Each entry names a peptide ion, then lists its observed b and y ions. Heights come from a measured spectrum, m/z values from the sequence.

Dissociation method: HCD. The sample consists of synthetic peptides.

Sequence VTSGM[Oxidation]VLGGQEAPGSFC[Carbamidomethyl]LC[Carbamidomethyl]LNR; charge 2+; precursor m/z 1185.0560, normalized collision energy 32
{175.119, 6} y1
{201.123, 1} b2
{289.162, 5} y2
{345.177, 2} b4
{402.246, 5} y3
{492.212, 17} b5
{562.277, 10} y4
{591.281, 7} b6
{675.361, 6} y5
{704.365, 5} b7
{835.391, 10} y6
{946.466, 2} b10
{982.460, 6} y7
{1069.492, 5} y8
{1075.509, 2} b11
{1126.513, 5} y9
{1223.566, 100} y10
{1294.603, 33} y11
{1423.646, 19} y12
{1551.704, 7} y13
{1608.726, 14} y14
{1665.747, 46} y15
{1778.831, 18} y16
{1877.900, 2} y17

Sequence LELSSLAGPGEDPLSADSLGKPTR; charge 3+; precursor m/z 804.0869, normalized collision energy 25
{175.119, 1} y1
{243.134, 52} b2
{276.167, 1} y2
{336.214, 1} y6++
{356.218, 17} b3
{373.219, 11} y3
{379.730, 2} y7++
{437.243, 1} y8++
{443.250, 8} b4
{472.762, 1} y9++
{501.314, 2} y4
{516.278, 2} y10++
{530.282, 10} b5
{558.336, 4} y5
{621.346, 10} y12++
{643.366, 9} b6
{671.420, 1} y6
{678.859, 5} y13++
{714.403, 9} b7
{743.381, 2} y14++
{758.452, 4} y7
{771.425, 4} b8
{771.892, 2} y15++
{820.418, 57} y16++
{848.929, 100} y17++
{873.479, 2} y8
{884.447, 61} y18++
{940.989, 12} y19++
{944.516, 2} y9
{984.505, 13} y20++
{1019.521, 1} b21++
{1028.021, 15} y21++
{1031.548, 2} y10
{1084.563, 8} y22++
{1144.632, 1} y11
{1169.568, 1} b12
{1241.685, 10} y12
{1356.712, 2} y13
{1485.754, 1} y14
{1542.776, 1} y15

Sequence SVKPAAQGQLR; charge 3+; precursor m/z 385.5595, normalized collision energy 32
{175.119, 93} y1
{187.108, 18} b2
{277.668, 5} b6++
{288.203, 24} y2
{416.262, 11} y3
{420.738, 9} y8++
{473.283, 100} y4
{483.293, 26} b5
{484.785, 13} y9++
{554.330, 15} b6
{601.342, 20} y5
{672.379, 10} y6
{743.416, 10} y7
{840.469, 25} y8

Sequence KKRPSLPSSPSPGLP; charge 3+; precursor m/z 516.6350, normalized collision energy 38
{116.071, 100} y1
{129.102, 28} b2++
{229.155, 5} y2
{257.197, 1} b2
{286.176, 1} y3
{355.737, 1} b6++
{383.229, 2} y4
{404.264, 2} b7++
{413.298, 3} b3
{447.780, 1} b8++
{491.296, 10} b9++
{539.822, 4} b10++
{583.338, 14} b11++
{631.864, 1} b12++
{660.375, 20} b13++
{710.467, 6} b6
{716.917, 5} b14++
{894.552, 2} b8
{981.584, 6} b9
{1165.669, 2} b11
{1319.743, 1} b13

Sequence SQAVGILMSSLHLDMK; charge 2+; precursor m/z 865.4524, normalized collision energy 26
{216.098, 42} b2
{278.153, 17} y2
{287.135, 78} b3
{386.203, 40} b4
{393.180, 12} y3
{443.225, 11} b5
{506.264, 10} y4
{556.309, 14} b6
{643.323, 14} y5
{722.389, 18} y13++
{757.907, 32} y14++
{843.439, 18} y7
{930.471, 49} y8
{1061.512, 77} y9
{1174.596, 100} y10
{1344.701, 92} y12
{1443.770, 17} y13

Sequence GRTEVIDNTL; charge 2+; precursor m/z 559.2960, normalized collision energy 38
{132.102, 19} y1
{214.130, 5} b2
{233.150, 21} y2
{272.148, 1} b5++
{315.178, 3} b3
{328.690, 1} b6++
{347.193, 3} y3
{386.203, 1} b7++
{444.220, 62} b4
{493.749, 1} b9++
{543.289, 91} b5
{656.373, 43} b6
{771.400, 100} b7
{885.442, 51} b8
{986.490, 4} b9